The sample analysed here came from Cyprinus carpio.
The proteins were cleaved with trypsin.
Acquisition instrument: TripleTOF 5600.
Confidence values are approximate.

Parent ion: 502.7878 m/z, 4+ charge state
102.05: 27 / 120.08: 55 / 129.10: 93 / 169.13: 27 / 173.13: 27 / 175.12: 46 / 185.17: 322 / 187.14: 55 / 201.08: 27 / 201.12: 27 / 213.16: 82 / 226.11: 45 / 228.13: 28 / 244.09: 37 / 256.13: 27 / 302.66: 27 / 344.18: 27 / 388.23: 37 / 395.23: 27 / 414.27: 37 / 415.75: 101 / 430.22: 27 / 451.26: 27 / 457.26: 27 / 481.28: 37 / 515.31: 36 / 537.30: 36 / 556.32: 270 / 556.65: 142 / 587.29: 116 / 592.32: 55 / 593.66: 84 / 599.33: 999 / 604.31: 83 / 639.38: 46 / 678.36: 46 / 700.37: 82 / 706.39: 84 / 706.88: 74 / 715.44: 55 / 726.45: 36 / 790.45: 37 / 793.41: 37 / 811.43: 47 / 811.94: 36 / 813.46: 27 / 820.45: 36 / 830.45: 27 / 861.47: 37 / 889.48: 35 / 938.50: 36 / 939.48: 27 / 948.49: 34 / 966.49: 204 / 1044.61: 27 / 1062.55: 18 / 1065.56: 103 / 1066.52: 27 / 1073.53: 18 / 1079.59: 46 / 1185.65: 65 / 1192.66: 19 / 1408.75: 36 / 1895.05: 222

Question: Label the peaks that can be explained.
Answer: 599.33 = y15³⁺; 185.17 = a2; 556.32 = y14³⁺; 1895.05 = y16; 587.29 = y5-NH3; 415.75 = y7²⁺; 706.39 = y12²⁺; 604.31 = y5; 213.16 = b2; 700.37 = y6-NH3; 175.12 = y1; 388.23 = y3; 244.09 = internal-NE; 889.48 = y15-H2O²⁺; 201.12 = internal-LS; 813.46 = y7-NH3; 830.45 = b15-H2O²⁺; 173.13 = internal-LS-CO; 302.66 = y5²⁺

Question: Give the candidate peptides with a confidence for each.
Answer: LVEVRPQINELLSEGRR
Confidence: very high

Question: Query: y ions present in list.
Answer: y1, y3, y5, y7, y12, y14, y15 and y16.